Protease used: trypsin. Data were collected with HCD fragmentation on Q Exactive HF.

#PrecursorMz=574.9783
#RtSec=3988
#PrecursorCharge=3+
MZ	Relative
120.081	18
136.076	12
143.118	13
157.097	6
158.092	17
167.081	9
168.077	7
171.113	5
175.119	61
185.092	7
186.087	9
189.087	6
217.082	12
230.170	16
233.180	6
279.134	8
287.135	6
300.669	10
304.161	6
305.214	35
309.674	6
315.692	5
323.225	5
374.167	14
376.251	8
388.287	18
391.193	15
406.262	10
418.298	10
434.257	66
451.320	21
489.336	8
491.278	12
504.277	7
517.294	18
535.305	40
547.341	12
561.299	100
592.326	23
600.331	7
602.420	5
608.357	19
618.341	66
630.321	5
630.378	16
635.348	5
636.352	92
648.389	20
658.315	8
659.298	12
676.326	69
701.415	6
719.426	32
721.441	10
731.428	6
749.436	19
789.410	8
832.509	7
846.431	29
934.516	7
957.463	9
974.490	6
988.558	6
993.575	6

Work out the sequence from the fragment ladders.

Precursor m/z 574.9783 at 3+ works out to 1721.913 Da neutral mass.

Reading from the C-terminal end, the y series starts at water plus a proton (19.018):
y1 175.119: +156.101 = R
y2 304.161: +129.042 = E
y3 391.193: +87.032 = S
y4 504.277: +113.084 = L/I
y5 561.299: +57.022 = G
y6 676.326: +115.027 = D
y7 789.410: +113.084 = L/I
y8 846.431: +57.021 = G
y9 974.490: +128.059 = Q
What is left from the last y ion to MH+: 748.43 = a stretch that the mass alone does not identify

In the b series, reading runs from the N-terminus and begins at a proton (1.007):
b1 434.257: +433.250 = E with the terminal +304.21
b2 535.305: +101.048 = T
b3 636.352: +101.047 = T
b4 749.436: +113.084 = L/I
b6 934.516: +185.080 = a gap that may be A + N, or G + Q (this step gives no order)

It matches [+304.2071]-ETTIQGLDGLSER, which is 1721.912 Da by calculation. Note that the steps do not separate L from I.

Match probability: 0.99
Explained peaks: 175.119 [y1], 304.161 [y2], 391.193 [y3], 504.277 [y4], 561.299 [y5], 676.326 [y6], 789.410 [y7], 846.431 [y8], 974.490 [y9], 434.257 [b1], 535.305 [b2], 636.352 [b3], 749.436 [b4], 934.516 [b6], 158.092 [y1-17], 287.135 [y2-17], 374.167 [y3-17], 658.315 [y6-18], 659.298 [y6-17], 957.463 [y9-17], 517.294 [b2-18], 618.341 [b3-18], 731.428 [b4-18], 406.262 [a1], 608.357 [a3], 721.441 [a4], 143.118 [GL-28 internal], 171.113 [GL internal], 186.087 [QG internal], 189.087 [SE-28 internal], 217.082 [SE internal], 305.214 [whole tag]